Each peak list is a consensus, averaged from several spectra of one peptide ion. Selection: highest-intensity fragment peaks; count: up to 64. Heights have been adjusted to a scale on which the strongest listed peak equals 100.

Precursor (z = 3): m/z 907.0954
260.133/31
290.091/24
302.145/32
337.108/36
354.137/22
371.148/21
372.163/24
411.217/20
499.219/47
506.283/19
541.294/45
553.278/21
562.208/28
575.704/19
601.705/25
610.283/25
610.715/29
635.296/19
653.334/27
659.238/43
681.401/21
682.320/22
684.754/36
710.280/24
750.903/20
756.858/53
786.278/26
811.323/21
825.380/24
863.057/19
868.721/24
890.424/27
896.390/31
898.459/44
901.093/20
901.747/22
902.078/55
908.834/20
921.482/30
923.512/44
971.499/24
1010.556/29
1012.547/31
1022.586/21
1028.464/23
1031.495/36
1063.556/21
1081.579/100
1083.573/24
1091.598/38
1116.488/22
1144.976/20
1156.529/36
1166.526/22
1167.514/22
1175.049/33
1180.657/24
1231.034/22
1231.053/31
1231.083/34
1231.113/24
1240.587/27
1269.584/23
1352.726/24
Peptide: NQQQC(+57.02)GSC(+57.02)WAFATVASIEGVHQIK
Posterior probability: 0.90
Modified residues: carbamidomethylation on C5 and carbamidomethylation on C8 | Theoretical neutral mass: 2718.2643 Da | Matched intensity: 29%
Assigned peaks:
260.133/31 "n/a"
290.091/24 "n/a"
302.145/32 "n/a"
337.108/36 "n/a"
354.137/22 "b3-NH3"
371.148/21 "b3"
372.163/24 "n/a"
411.217/20 "n/a"
499.219/47 "b4"
506.283/19 "n/a"
541.294/45 "y10^2"
553.278/21 "n/a"
562.208/28 "n/a"
575.704/19 "n/a"
601.705/25 "n/a"
610.283/25 "n/a"
610.715/29 "n/a"
635.296/19 "n/a"
653.334/27 "n/a"
659.238/43 "b5"
681.401/21 "y6"
682.320/22 "n/a"
684.754/36 "n/a"
710.280/24 "n/a"
750.903/20 "n/a"
756.858/53 "n/a"
786.278/26 "b7-NH3"
811.323/21 "n/a"
825.380/24 "n/a"
863.057/19 "n/a"
868.721/24 "n/a"
890.424/27 "n/a"
896.390/31 "n/a"
898.459/44 "n/a"
901.093/20 "prec-H2O^3"
901.747/22 "n/a"
902.078/55 "n/a"
908.834/20 "n/a"
921.482/30 "n/a"
923.512/44 "y8"
971.499/24 "n/a"
1010.556/29 "y9"
1012.547/31 "n/a"
1022.586/21 "n/a"
1028.464/23 "n/a"
1031.495/36 "n/a"
1063.556/21 "y10-H2O"
1081.579/100 "y10"
1083.573/24 "n/a"
1091.598/38 "n/a"
1116.488/22 "n/a"
1144.976/20 "n/a"
1156.529/36 "n/a"
1166.526/22 "b21^2"
1167.514/22 "n/a"
1175.049/33 "y21^2"
1180.657/24 "y11"
1231.034/22 "n/a"
1231.053/31 "n/a"
1231.083/34 "n/a"
1231.113/24 "n/a"
1240.587/27 "n/a"
1269.584/23 "n/a"
1352.726/24 "y13"

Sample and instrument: Biological source: Zea mays. Fragmentation | CID.